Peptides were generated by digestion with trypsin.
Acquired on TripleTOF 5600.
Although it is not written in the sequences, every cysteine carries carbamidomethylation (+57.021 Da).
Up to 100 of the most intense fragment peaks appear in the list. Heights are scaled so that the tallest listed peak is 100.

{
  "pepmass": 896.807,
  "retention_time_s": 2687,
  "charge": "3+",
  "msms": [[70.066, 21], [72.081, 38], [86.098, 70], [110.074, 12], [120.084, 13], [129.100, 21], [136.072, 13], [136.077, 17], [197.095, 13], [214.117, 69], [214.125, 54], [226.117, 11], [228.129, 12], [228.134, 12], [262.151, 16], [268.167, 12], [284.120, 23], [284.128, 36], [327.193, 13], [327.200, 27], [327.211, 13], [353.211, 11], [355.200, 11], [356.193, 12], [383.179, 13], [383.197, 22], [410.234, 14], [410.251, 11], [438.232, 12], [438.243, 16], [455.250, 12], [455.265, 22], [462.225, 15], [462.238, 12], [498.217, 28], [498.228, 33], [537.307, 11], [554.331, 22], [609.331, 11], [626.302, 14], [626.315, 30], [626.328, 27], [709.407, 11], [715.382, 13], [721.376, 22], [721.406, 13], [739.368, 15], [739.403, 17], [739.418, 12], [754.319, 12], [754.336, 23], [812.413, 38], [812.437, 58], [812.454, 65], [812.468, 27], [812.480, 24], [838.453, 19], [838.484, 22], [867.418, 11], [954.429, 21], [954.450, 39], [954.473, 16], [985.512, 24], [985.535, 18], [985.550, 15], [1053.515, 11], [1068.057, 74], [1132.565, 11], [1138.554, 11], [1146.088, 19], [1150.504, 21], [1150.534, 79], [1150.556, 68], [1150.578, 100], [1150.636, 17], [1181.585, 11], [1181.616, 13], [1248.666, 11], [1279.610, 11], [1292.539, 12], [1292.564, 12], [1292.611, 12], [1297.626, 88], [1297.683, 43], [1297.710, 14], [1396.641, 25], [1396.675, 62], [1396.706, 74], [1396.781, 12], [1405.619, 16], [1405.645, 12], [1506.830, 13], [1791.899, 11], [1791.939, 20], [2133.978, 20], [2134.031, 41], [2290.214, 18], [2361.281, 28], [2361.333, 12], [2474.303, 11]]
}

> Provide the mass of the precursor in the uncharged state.
The value is 2687.399 Da, the product of (m/z − 1.00728) and 3.

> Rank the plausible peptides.
VNLAGVPADVDKIVFPVSIYEAESR [0.99]

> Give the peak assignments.
ion	m/z
immonium P	70.07
immonium V	72.08
immonium L/I	86.10
immonium Y	136.08
b2-17	197.10
b2	214.12
internal AGV	228.13
y2	262.15
internal VPA	268.17
b3	327.20
internal NLAG	356.19
b5-17	438.23
b5	455.27
y4	462.23
internal PADVD	498.22
b6-17	537.31
b6	554.33
internal PADVDK	626.32
y6	754.34
y7	867.42
y8	954.45
y9	1053.52
y19^2	1068.06
y10-18	1132.57
y21^2	1146.09
y10	1150.58
y22^2	1181.62
b24-18^2	1248.67
y11-18	1279.61
y11	1297.63
y12	1396.71

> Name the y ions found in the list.
y2, y4, y6, y7, y8, y9, y10, y11, y12, y19, y21 and y22.

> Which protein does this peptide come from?
TerD family protein (ID875_00355, A0A927GLV8), residues 93 to 117; the same sequence is also encoded elsewhere (other genes: 2).